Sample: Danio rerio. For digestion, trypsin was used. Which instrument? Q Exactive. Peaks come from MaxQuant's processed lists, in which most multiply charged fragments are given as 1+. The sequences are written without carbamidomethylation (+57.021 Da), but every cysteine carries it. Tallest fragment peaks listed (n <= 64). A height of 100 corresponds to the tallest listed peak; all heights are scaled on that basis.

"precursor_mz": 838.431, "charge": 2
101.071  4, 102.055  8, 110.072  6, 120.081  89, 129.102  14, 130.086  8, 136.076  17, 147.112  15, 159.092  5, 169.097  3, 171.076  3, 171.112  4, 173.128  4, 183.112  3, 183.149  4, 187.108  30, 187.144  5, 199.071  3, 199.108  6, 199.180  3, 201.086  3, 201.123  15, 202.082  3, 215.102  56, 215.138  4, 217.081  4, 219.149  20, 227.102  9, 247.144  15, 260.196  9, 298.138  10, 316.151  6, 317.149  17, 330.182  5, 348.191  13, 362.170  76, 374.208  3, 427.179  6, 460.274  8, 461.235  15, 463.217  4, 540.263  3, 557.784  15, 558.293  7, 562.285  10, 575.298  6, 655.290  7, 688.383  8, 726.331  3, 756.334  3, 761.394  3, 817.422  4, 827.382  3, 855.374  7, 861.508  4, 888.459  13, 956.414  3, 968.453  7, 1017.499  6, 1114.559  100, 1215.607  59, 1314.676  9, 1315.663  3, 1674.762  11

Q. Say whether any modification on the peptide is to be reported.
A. No, nothing to report.

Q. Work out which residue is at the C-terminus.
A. Lysine, K.

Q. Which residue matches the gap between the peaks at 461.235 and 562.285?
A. A gap of 101.050 fits threonine (T), residue mass 101.048.

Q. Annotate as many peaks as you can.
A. y1 +K = 147.112 | y2 +L = 260.196 | y4 +AE = 460.274 | y5 +D = 575.298 | y6 +L = 688.383 | y7 +E = 817.422 | y8 +A = 888.459 | y9 +E = 1017.499 | y10 +P = 1114.559 | y10^2 = 557.784 | y11 +T = 1215.607 | y12 +V = 1314.676 | b2 +DV = 215.102 | b3 +F = 362.170 | b4 +V = 461.235 | b5 +T = 562.285 | y1-18 = 129.102 | y1-17 = 130.086 | a2 = 187.108 | internal TP-28 = 171.112 | internal VT-28 = 173.128 | internal VT-18 = 183.112 | internal TP = 199.108 | internal EA = 201.086 | internal VT = 201.123 | internal VF-28 = 219.149 | internal PE = 227.102 | internal VF = 247.144 | internal PEA = 298.138 | internal FVT-18 = 330.182 | internal FVT = 348.191 | internal PEAE = 427.179 | internal PEAEL = 540.263 | internal PEAELD = 655.290 | immonium E = 102.055 | immonium F = 120.081

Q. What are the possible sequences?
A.
  DVFVTPEAELDAELK (0.90)

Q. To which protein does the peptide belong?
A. Titin isoform X1 (ttn.1, A0AC58GHJ4), residues 14008 to 14022.

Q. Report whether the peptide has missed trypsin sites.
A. Zero missed sites.

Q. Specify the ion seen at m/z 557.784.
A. mz=557.784; ion=y10^2; description=the last 10 residues (PEAELDAELK), charge 2+

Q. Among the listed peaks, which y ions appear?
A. y1, y2, y4, y5, y6, y7, y8, y9, y10, y11 and y12.